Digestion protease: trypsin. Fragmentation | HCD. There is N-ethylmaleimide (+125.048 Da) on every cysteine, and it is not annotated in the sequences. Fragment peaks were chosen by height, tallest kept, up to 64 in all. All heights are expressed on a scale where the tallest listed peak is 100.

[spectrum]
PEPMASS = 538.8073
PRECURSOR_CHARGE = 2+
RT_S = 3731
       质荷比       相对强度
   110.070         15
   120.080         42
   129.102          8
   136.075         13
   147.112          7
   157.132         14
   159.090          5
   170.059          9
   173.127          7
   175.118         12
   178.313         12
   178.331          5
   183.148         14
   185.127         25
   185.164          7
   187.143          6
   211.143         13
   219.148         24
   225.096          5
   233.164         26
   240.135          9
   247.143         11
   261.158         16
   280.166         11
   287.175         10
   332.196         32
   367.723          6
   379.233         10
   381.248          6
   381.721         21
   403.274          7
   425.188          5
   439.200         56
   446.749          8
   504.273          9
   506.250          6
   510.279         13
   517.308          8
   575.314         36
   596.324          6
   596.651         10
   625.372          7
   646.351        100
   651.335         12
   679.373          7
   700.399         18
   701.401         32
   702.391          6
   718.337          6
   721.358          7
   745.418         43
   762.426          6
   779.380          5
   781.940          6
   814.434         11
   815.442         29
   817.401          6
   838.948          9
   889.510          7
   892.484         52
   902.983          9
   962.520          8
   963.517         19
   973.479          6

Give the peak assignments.
175.118: y1 +R
504.273: y4 +ELS
575.314: y5 +A
646.351: y6 +A
745.418: y7 +V
892.484: y8 +F
446.749: y8++
963.517: y9 +A
185.127: b2 +LA
332.196: b3 +F
702.391: b7
157.132: a2
219.148: internal-FV-CO
247.143: internal-FV
120.080: imm(F)

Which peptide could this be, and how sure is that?
LAFVAAELSR - 99%

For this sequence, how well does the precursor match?
Computed m/z 538.8086, giving -2.4 ppm error.

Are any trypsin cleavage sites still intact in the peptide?
Zero.

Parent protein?
Sulfate adenylyltransferase (MET3, A0A061AY81, Rhodotorula toruloides), residues 459 to 468 (shared; other genes: 1).

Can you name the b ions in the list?
b2, b3 and b7.